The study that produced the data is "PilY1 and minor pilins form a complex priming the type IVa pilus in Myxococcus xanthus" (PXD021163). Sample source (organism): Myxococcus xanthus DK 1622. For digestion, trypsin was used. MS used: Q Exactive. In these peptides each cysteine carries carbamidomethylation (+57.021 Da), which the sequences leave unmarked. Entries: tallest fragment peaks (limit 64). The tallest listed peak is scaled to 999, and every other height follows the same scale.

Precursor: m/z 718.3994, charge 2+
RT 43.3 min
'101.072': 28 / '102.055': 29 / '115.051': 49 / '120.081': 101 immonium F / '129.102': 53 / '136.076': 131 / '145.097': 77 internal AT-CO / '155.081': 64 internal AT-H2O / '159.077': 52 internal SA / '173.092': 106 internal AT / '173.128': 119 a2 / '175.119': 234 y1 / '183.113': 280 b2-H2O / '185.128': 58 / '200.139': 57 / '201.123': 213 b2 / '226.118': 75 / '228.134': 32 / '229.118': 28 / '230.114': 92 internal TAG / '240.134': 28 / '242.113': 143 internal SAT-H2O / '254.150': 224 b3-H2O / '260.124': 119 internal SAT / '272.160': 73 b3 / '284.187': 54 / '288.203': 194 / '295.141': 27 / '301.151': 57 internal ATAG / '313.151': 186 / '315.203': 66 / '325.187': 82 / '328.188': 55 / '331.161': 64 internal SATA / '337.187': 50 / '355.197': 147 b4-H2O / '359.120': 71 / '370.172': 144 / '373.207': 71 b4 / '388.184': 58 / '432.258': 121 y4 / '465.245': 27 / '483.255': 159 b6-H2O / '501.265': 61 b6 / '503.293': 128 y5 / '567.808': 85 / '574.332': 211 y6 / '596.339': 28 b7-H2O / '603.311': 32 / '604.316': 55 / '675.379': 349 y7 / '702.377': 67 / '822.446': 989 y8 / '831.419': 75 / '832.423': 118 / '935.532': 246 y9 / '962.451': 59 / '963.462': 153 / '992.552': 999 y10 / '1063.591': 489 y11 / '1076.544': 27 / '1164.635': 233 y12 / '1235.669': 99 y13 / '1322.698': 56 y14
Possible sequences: {"LSATAGIFTAAGTVR": "99%"}
PTMs: none; Bonds covered: 12 of 14; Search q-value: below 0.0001; Species: Myxococcus xanthus; Observed mass: 1434.784 Da